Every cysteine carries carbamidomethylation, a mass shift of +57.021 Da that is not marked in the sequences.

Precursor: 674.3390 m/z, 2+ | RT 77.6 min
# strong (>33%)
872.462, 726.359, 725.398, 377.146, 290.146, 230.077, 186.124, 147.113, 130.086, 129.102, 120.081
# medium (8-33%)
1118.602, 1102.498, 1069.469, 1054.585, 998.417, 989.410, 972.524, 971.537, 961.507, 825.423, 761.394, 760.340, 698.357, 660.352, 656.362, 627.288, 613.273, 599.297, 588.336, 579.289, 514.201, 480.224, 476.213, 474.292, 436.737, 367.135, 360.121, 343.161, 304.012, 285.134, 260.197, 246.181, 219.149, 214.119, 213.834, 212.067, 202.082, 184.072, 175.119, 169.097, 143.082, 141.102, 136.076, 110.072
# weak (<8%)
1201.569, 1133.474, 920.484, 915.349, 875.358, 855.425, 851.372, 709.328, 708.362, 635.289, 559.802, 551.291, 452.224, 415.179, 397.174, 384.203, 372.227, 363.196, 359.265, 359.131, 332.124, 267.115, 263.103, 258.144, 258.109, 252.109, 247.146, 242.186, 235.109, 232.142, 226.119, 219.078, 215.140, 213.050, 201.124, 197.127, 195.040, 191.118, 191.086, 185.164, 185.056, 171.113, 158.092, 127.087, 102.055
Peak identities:
m/z 147.113: y1
m/z 246.181: y2
m/z 359.265: y3
m/z 474.292: y4
m/z 588.336: y5
m/z 725.398: y6
m/z 872.462: y7
m/z 436.737: y7 2+
m/z 971.537: y8
m/z 1118.602: y9
m/z 559.802: y9 2+
m/z 230.077: b2
m/z 377.146: b3
m/z 476.213: b4
m/z 760.340: b6
m/z 989.410: b8
m/z 1102.498: b9
m/z 1201.569: b10
m/z 129.102: y1-H2O
m/z 130.086: y1-NH3
m/z 708.362: y6-NH3
m/z 551.291: y9-NH3 2+
m/z 212.067: b2-H2O
m/z 213.050: b2-NH3
m/z 359.131: b3-H2O
m/z 360.121: b3-NH3
m/z 202.082: a2
m/z 219.149: internal-FV-CO
m/z 235.109: internal-DF-CO
m/z 247.146: internal-FV
m/z 252.109: internal-HN
m/z 263.103: internal-DF
m/z 285.134: internal-FH
m/z 343.161: internal-NDL
m/z 367.135: internal-HND
m/z 384.203: internal-VFH
m/z 480.224: internal-HNDL
m/z 514.201: internal-FHND
m/z 110.072: H immonium
m/z 120.081: F immonium
Match: NDFVFHNDLVK (99%)
Modifications: none | Monoisotopic mass: 1346.6619 Da | Explained intensity: 62% | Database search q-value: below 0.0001 | Protein: Uncharacterized protein (HCBAA847_1542, A0AAI8QH91) | Protein's organism: Helicobacter cinaedi | Observed mass: 1346.663 Da

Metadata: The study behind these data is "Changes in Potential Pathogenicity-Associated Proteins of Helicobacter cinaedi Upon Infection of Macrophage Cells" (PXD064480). The sample is from Helicobacter cinaedi CCUG 18818 = ATCC BAA-847. Sample conditions: strain: ATCC BAA-847. Cleavage enzyme: trypsin. The peptides were measured on Q Exactive HF.